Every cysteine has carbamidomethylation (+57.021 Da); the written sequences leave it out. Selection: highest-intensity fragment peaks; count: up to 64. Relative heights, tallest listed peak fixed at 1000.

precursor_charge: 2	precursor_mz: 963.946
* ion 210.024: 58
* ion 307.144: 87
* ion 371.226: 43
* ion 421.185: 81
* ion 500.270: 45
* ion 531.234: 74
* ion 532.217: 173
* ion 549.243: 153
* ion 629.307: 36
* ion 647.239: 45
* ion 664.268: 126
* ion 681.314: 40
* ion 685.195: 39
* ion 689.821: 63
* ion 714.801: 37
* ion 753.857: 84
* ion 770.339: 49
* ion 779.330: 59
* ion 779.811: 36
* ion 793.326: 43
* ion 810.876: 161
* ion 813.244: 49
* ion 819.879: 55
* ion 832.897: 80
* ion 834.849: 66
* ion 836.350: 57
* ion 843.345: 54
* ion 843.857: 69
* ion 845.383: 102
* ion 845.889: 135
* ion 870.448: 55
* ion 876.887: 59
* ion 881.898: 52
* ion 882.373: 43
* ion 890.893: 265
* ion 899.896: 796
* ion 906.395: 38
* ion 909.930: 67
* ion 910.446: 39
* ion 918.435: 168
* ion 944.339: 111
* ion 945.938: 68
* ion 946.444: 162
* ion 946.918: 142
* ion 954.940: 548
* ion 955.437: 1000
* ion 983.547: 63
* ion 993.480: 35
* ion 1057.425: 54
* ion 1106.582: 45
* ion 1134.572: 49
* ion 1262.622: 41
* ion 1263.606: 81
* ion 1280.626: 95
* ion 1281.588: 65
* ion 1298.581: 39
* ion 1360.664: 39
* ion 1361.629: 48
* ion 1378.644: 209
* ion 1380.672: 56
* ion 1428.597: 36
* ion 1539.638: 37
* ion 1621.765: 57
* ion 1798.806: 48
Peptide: unidentified
Precursor neutral mass: 1925.877 Da

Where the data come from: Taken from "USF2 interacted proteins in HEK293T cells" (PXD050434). The sample was obtained from Homo sapiens. Conditions of this sample: strain: HEK293T; material: cells; genotype: overexpression of GFP-USF2; treatment: GFP-Trap pull-down (bait GFP-USF2); extract: GFP-Trap eluate. Protease for the digest: trypsin. Instrument used: Orbitrap Exploris 240. Fragmentation used: HCD.